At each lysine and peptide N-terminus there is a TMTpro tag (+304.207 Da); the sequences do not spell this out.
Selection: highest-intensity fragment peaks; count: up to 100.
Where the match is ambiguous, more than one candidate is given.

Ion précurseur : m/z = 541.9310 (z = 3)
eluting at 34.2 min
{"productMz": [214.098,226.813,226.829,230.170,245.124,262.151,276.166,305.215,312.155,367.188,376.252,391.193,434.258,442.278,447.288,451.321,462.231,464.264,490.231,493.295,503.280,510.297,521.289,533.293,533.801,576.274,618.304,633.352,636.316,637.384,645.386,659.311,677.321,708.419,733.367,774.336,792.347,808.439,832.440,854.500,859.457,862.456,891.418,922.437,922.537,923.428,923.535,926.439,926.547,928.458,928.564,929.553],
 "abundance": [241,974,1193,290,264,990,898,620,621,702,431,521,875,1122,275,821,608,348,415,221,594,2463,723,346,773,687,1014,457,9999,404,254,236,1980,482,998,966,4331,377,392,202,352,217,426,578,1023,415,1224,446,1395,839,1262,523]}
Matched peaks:
262.151,y2
391.193,y3
462.231,y4
576.274,y5
677.321,y6
792.347,y7
891.418,y8
434.258,b1
521.289,b2
636.316,b3
733.367,b4
832.440,b5
245.124,y2-NH3
659.311,y6-H2O
774.336,y7-H2O
503.280,b2-H2O
618.304,b3-H2O
493.295,a2
312.155,int(DPV)
305.215,tag ion
Rank 1: ESDPVDTNAESR
Confidence in the match: 99%
Molecular formula: C59[13C]7H107N17[15N]2O28
Theoretical neutral mass: 1622.7708 Da
Cleavages seen: 10 of 11
Order not fixed by the main ion series: S11-R12

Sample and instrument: The enzyme used for digestion was trypsin. The experiment used Orbitrap Fusion Lumos as its mass spectrometer.